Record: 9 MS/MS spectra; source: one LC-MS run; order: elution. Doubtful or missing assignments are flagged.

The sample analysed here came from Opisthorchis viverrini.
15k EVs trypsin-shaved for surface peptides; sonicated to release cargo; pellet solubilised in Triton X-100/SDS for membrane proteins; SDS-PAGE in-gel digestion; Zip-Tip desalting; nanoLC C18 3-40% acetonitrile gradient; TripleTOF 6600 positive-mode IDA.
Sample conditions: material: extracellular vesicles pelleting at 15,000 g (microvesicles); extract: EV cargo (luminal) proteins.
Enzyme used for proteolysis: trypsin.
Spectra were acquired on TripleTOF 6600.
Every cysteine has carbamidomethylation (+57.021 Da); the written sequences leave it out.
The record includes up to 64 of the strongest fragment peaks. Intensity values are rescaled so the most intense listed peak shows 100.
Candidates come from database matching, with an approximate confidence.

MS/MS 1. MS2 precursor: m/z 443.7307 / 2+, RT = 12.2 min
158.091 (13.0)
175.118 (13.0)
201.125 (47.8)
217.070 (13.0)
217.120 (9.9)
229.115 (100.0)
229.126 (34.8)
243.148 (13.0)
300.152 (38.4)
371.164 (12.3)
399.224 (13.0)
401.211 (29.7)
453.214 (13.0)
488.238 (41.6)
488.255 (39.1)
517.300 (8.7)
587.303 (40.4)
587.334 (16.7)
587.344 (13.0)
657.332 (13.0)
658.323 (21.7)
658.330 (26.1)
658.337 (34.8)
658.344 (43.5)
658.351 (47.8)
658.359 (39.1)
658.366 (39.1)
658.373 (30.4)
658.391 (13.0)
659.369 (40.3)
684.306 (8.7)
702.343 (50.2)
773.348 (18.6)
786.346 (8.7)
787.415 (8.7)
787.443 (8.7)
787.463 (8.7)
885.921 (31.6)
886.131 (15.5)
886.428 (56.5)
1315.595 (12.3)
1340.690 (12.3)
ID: VEAVSPER
Estimated confidence: likely, 80%
Fragment annotation:
  158.091 y1-NH3
  175.118 y1
  201.125 a2
  229.115 b2
  300.152 b3
  399.224 b4
  401.211 y3
  488.238 y4
  587.303 y5
  658.351 y6

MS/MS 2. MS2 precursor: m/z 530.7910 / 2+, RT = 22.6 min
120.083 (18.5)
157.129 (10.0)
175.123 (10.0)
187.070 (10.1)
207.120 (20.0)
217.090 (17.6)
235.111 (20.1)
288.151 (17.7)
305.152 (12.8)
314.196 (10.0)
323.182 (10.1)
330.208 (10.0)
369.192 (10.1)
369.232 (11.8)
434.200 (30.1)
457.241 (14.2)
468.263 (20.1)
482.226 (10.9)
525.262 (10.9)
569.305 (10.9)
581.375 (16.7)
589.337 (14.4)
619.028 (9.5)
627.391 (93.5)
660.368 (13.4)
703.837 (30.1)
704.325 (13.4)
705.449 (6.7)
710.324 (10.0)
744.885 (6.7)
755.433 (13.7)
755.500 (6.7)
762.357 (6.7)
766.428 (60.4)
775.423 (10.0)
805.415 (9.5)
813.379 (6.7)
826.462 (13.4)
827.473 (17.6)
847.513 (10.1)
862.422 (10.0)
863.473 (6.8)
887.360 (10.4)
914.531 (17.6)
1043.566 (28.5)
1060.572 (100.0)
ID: FSAQPELIR
Estimated confidence: unlikely, 35%
Fragment annotation:
  120.083 F immonium
  235.111 b2
  314.196 y5²⁺
  434.200 b4
  627.391 y5
  755.433 y6
  826.462 y7
  1060.572 precursor

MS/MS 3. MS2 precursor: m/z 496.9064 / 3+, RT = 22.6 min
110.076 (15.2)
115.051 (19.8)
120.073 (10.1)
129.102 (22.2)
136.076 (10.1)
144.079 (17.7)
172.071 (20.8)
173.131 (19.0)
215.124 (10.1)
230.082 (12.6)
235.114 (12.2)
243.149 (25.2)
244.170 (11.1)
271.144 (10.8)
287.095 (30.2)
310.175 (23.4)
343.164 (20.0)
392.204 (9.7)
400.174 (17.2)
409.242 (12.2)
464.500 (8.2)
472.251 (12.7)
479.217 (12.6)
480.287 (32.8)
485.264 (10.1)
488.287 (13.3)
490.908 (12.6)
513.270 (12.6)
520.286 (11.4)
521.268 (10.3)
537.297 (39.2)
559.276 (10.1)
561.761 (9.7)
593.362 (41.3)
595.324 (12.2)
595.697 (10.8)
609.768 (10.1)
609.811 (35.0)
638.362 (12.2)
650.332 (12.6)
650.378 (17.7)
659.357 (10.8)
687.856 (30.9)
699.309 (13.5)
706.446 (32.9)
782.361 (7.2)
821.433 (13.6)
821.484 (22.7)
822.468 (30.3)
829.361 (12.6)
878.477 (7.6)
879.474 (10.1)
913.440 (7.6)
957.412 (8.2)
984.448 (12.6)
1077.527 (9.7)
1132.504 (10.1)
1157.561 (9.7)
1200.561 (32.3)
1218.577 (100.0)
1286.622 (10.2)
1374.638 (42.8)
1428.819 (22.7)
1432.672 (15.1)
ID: GGGVPHTTFDEFPK
Estimated confidence: unlikely, 30%
Fragment annotation:
  115.051 b2
  129.102 y1-H2O
  144.079 a3
  172.071 b3
  244.170 y2
  271.144 b4
  490.908 precursor-H2O³⁺
  520.286 y4
  650.332 y11-H2O²⁺
  699.309 internal PHTTFD
  782.361 y6
  984.448 y8
  1200.561 y10-H2O
  1218.577 y10

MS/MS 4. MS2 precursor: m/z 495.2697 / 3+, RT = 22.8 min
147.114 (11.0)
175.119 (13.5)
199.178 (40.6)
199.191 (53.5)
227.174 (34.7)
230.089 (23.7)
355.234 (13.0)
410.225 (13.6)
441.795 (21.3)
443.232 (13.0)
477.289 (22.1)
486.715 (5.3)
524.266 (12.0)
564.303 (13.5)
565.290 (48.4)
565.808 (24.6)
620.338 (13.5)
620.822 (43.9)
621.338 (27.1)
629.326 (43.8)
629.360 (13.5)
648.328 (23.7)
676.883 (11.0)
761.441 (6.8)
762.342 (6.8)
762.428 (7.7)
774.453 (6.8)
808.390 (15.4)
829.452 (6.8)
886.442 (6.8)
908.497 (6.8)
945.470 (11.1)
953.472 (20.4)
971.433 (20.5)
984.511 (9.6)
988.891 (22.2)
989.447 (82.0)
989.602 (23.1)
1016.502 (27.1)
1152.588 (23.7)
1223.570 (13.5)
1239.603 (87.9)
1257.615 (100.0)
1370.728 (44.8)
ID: LIQLAHDQNYLR
Estimated confidence: probable, 90%
Fragment annotation:
  175.119 y1
  199.178 a2
  227.174 b2
  355.234 b3
  565.290 y9²⁺
  629.326 y10²⁺
  808.390 y6
  945.470 y7
  1016.502 y8
  1239.603 y10-H2O
  1257.615 y10
  1370.728 y11

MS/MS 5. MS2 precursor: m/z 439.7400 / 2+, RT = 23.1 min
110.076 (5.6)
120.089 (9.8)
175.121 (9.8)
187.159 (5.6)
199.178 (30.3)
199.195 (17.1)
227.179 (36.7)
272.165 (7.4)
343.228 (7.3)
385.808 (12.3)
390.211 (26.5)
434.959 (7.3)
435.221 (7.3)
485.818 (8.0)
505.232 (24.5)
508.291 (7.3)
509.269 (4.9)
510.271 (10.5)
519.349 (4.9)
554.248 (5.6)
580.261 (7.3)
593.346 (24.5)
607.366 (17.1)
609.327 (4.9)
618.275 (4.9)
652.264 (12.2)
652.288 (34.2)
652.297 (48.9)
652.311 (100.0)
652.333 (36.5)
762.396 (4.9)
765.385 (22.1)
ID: LLFDTNR
Estimated confidence: probable, 90%
Fragment annotation:
  175.121 y1
  199.178 a2
  227.179 b2
  390.211 y3
  505.232 y4
  652.311 y5
  765.385 y6

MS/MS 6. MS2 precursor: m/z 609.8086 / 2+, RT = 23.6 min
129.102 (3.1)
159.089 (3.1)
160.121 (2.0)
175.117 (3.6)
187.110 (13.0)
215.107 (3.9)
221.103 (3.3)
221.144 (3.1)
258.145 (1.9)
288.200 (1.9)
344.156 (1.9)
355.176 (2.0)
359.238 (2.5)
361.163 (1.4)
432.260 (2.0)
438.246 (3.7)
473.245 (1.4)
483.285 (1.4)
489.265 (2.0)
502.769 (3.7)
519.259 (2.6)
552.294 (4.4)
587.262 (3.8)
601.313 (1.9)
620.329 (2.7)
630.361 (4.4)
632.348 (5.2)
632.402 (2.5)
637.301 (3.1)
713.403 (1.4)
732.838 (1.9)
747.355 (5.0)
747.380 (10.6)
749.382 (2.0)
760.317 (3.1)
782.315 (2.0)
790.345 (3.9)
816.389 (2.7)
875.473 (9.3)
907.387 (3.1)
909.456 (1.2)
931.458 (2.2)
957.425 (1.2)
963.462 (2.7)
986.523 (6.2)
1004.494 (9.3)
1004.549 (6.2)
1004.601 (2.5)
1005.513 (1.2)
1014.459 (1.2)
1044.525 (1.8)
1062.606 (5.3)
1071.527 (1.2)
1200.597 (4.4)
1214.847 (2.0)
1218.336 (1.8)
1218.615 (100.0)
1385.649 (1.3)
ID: not identified

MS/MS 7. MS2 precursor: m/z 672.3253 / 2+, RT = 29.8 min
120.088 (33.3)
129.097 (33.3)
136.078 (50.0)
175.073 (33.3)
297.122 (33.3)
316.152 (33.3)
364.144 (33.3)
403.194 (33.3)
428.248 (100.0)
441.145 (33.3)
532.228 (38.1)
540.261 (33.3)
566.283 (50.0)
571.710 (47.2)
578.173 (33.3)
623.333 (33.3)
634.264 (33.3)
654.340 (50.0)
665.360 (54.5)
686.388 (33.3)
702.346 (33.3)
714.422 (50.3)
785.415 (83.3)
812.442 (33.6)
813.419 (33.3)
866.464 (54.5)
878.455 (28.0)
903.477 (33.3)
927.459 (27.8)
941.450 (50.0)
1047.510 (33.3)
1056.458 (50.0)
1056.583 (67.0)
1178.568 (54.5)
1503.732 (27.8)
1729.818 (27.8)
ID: SSLDEFVLYDR
Estimated confidence: possible, 55%
Fragment annotation:
  136.078 Y immonium
  175.073 b2
  532.228 b5
  566.283 y4
  665.360 y5
  812.442 y6

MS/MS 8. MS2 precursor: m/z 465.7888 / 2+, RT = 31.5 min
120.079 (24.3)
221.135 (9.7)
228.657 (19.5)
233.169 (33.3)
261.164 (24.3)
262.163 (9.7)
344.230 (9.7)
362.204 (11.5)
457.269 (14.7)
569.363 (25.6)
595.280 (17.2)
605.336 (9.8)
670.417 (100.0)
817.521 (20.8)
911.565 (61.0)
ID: unassigned

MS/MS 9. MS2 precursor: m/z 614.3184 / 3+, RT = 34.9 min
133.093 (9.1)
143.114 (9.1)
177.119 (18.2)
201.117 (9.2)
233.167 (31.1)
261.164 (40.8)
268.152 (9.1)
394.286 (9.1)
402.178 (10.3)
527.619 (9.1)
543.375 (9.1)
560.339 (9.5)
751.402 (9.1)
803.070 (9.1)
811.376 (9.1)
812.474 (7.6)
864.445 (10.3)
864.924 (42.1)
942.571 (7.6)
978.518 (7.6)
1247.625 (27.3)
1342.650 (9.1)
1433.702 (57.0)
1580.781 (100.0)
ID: unassigned